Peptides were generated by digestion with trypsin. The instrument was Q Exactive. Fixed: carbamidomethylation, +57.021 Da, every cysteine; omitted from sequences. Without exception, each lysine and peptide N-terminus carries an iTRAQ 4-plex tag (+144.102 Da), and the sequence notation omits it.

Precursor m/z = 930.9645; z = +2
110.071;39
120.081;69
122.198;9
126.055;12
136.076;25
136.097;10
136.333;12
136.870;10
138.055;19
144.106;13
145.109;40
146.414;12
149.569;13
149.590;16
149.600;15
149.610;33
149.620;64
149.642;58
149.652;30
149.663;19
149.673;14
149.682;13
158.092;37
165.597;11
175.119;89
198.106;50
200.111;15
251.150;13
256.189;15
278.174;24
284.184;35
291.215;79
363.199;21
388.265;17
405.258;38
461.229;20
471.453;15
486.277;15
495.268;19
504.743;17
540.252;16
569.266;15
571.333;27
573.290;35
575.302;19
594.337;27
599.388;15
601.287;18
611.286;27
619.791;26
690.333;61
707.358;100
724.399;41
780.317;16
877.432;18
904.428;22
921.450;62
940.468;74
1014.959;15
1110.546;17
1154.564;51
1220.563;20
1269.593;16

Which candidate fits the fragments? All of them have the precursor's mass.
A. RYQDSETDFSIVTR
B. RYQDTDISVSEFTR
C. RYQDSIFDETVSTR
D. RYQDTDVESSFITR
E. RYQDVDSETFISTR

E, peptide RYQDVDSETFISTR. b and y ion matches: 4 for A, 4 for B, 5 for C, 5 for D and 11 for E.

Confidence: 99%
Labelled peaks: y1 = 175.12, y3 = 363.20, y6 = 724.40, y8 = 940.47, y10 = 1154.56, y11 = 1269.59, b4 = 707.36, b6 = 921.45, b7++ = 504.74, b8++ = 569.27, b9++ = 619.79, y1-NH3 = 158.09, b3-NH3 = 575.30, b4-NH3 = 690.33, b6-NH3 = 904.43, b9-H2O = 1220.56, b9-NH3++ = 611.29, F immonium = 120.08, Y immonium = 136.08, cleaved tag = 145.11